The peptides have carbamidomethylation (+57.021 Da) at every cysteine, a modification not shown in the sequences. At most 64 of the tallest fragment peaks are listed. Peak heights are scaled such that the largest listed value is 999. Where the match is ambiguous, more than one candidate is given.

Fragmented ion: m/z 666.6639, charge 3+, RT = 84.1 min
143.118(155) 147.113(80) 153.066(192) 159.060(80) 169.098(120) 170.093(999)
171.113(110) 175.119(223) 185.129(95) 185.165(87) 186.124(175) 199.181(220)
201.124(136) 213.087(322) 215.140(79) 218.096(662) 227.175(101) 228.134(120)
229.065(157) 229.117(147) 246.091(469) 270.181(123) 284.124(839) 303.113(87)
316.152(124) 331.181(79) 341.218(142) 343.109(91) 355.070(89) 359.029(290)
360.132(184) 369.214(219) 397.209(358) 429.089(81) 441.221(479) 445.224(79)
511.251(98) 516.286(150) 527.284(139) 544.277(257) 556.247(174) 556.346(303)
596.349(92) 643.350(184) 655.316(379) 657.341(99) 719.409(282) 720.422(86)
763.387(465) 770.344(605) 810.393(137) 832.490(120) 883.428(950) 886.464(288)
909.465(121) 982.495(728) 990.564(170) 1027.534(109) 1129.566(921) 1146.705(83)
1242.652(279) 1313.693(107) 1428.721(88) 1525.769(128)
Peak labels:
175.119  y1
441.221  y3
556.247  y4
655.316  y5
770.344  y6
883.428  y7
982.495  y8
1129.566  y9
1242.652  y10
1313.693  y11
657.341  y11 2+
1428.721  y12
1525.769  y13
763.387  y13 2+
246.091  b2
303.113  b3
360.132  b4
229.065  b2-NH3
343.109  b4-NH3
218.096  a2
143.118  internal-GL-CO
171.113  internal-GL
185.129  internal-AL
201.124  internal-ID-CO
213.087  internal-PD
228.134  internal-GGL
229.117  internal-ID
284.124  internal-PDA
397.209  internal-LPDA
544.277  internal-PDALF
643.350  internal-PDALFV
Best match: NMGGLPDALFVIDVDHER (almost certain)
Elemental formula: C87H136N24O28S
Precursor mass error: +1.1 ppm
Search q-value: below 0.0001
Neutral mass: 1996.970 Da
Residues whose order the peaks leave open: N1-M2, H16-E17

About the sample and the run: Peptides were produced with trypsin as the protease. Fragmentation: HCD; instrument: Q Exactive HF-X.